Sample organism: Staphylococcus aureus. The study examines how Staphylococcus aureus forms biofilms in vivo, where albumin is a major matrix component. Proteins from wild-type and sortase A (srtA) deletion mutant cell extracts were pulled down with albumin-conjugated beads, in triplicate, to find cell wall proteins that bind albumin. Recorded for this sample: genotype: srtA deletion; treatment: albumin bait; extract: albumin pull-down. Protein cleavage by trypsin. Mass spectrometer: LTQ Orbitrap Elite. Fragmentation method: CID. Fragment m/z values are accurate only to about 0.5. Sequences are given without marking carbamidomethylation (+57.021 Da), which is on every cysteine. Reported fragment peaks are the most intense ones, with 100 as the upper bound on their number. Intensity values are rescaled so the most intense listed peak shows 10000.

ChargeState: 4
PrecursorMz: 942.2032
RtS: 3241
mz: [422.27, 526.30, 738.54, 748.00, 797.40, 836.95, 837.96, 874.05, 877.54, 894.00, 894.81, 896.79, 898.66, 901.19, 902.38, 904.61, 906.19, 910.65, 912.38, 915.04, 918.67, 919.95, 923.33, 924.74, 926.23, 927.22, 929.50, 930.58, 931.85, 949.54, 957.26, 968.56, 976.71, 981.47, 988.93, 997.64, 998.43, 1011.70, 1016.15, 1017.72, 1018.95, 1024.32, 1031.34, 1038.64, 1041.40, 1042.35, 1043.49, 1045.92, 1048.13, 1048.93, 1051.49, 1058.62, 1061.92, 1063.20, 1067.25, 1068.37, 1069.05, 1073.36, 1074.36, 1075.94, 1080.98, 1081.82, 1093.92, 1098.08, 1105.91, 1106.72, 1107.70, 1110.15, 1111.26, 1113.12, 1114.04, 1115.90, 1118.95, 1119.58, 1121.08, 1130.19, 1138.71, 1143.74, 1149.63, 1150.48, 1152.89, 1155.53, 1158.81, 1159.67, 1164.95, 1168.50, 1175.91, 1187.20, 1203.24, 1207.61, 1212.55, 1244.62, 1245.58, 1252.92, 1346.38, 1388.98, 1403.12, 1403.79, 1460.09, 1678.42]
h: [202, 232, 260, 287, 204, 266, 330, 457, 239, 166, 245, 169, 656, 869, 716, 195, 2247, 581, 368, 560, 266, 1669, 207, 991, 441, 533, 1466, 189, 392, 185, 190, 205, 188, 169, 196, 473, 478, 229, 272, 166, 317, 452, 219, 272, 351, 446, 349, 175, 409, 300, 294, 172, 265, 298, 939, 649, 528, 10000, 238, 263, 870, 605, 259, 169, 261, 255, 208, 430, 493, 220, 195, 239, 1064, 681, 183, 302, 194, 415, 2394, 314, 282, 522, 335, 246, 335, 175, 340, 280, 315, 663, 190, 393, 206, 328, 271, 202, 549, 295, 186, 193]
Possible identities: unidentified
Neutral mass: 3764.784 Da